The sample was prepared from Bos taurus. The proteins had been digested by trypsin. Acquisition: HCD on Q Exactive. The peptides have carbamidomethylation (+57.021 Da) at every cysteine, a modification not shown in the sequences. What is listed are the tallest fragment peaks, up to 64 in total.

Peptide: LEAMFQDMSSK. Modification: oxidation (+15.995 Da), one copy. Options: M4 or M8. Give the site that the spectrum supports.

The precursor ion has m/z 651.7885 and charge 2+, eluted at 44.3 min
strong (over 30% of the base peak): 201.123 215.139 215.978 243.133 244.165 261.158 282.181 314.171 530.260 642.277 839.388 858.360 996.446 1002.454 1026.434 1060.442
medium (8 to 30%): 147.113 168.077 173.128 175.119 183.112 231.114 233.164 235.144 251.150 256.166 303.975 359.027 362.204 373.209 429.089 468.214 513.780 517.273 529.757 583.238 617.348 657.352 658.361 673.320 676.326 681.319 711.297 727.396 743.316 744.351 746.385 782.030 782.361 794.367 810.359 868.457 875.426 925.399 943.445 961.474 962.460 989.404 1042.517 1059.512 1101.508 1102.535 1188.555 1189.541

On the basis of y5 at 583.238, y6 at 711.297 and y7 at 858.360, the site that fits is M8, not M4. Result: site M8, LEAMFQDM[Oxidation]SSK.

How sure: firm, 99%
Identified fragments: 147.113 -> y1, 215.139 -> a2, 243.133 -> b2, 314.171 -> b3, 468.214 -> y4, 583.238 -> y5, 711.297 -> y6, 794.367 -> y7-CH4SO, 858.360 -> y7, 989.404 -> y8, 996.446 -> y9-CH4SO, 1060.442 -> y9
Apparently also in the isolation window: ISVYYNEATGGK/2 at m/z 651.32, with 201.123 -> b2, 261.158 -> y3, 362.204 -> y4, 676.326 -> y7, 839.388 -> y8, 1002.454 -> y9, 1188.555 -> y11